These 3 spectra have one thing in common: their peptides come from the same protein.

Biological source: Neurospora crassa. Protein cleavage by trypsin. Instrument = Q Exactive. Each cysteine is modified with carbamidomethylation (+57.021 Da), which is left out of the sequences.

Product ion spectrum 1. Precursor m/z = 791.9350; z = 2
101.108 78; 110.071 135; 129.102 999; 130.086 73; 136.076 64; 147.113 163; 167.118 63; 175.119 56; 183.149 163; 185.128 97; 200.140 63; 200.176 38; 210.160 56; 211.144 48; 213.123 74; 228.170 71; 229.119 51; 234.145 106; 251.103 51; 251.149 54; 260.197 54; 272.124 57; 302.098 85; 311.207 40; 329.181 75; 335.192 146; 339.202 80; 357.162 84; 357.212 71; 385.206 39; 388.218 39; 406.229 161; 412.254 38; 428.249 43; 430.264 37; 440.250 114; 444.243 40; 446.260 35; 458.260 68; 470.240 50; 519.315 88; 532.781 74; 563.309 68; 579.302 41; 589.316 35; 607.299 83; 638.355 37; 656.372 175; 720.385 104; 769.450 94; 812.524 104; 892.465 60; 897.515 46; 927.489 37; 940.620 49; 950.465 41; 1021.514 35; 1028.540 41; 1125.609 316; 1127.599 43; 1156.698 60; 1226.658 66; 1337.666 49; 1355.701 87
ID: KVETPMQLHLATSK
Conf.: firm
Not ruled out: n/a
Matched peaks: 101.11 = a1; 110.07 = immonium H; 129.10 = y1-H2O; 130.09 = y1-NH3; 147.11 = y1; 185.13 = internal-LA; 200.18 = a2; 210.16 = b2-H2O; 211.14 = b2-NH3; 228.17 = b2; 229.12 = internal-VE; 234.15 = y2; 251.15 = internal-LH; 335.19 = y3; 339.20 = b3-H2O; 357.21 = b3; 388.22 = y4-H2O; 406.23 = y4; 430.26 = a4; 440.25 = b4-H2O; 458.26 = b4; 470.24 = internal-PMQL; 519.32 = y5; 532.78 = b9++; 563.31 = y10++; 589.32 = b10++; 607.30 = internal-PMQLH; 638.36 = y6-H2O; 656.37 = y6; 720.39 = internal-PMQLHL; 769.45 = y7; 897.52 = y8; 927.49 = b8; 1028.54 = y9; 1125.61 = y10; 1226.66 = y11; 1355.70 = y12

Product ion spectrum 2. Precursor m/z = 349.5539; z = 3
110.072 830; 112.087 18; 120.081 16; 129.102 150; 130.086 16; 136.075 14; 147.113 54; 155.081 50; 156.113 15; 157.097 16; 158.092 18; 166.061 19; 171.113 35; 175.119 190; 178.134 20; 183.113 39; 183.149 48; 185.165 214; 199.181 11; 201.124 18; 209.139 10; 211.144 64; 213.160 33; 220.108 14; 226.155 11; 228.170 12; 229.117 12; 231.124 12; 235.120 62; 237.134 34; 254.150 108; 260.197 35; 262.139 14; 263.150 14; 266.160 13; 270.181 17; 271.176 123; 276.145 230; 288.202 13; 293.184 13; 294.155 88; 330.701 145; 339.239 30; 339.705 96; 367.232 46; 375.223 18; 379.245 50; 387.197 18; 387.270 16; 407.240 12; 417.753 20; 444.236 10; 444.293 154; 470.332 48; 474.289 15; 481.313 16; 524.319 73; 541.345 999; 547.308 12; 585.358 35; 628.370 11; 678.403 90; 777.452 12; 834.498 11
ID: VLGVHPGVLR
Conf.: firm
Not ruled out: n/a
Matched peaks: 110.07 = immonium H; 112.09 = immonium R-NH3; 129.10 = internal-GV-CO; 155.08 = internal-PG; 157.10 = internal-GV; 158.09 = y1-NH3; 171.11 = internal-LG; 175.12 = y1; 185.17 = a2; 209.14 = internal-VH-CO; 213.16 = b2; 235.12 = internal-HP; 237.13 = internal-VH; 254.15 = internal-PGV; 270.18 = b3; 271.18 = y5++; 288.20 = y2; 294.16 = internal-GVH; 339.71 = y6++; 367.23 = internal-PGVL; 387.27 = y3; 407.24 = internal-LGVH; 417.75 = y8++; 444.29 = y4; 474.29 = y9++; 524.32 = y5-NH3; 541.35 = y5; 585.36 = b6-H2O; 678.40 = y6; 834.50 = y8

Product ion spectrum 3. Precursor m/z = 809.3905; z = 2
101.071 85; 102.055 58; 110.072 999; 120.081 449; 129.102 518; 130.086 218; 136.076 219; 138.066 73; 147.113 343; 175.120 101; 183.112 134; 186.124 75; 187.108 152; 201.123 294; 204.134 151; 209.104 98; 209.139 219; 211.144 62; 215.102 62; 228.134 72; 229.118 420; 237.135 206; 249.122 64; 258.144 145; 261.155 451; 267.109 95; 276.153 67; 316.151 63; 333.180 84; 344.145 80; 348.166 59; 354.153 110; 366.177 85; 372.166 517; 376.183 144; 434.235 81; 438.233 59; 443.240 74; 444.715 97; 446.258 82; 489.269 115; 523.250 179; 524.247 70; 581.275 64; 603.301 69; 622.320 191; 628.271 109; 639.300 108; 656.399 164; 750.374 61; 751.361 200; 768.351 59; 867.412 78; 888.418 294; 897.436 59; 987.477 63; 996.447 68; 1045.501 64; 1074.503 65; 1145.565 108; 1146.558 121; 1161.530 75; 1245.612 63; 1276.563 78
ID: LDLDSSVHEVFDGGK
Conf.: firm
Not ruled out: n/a
Matched peaks: 102.06 = immonium E; 110.07 = immonium H; 120.08 = immonium F; 129.10 = y1-H2O; 130.09 = y1-NH3; 147.11 = y1; 186.12 = y2-H2O; 187.11 = y2-NH3; 201.12 = a2; 204.13 = y2; 209.14 = internal-VH-CO; 229.12 = b2; 237.14 = internal-VH; 261.16 = y3; 267.11 = internal-HE; 316.15 = internal-LDS; 344.15 = internal-DLD; 348.17 = internal-VHE-H2O; 366.18 = internal-VHE; 376.18 = y4; 444.72 = y8++; 523.25 = y5; 581.28 = y11++; 622.32 = y6; 751.36 = y7; 867.41 = b8; 888.42 = y8; 987.48 = y9; 996.45 = b9; 1074.50 = y10; 1276.56 = y12

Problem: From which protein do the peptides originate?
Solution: Fatty acid synthase subunit beta (cel-2, V5IMJ4).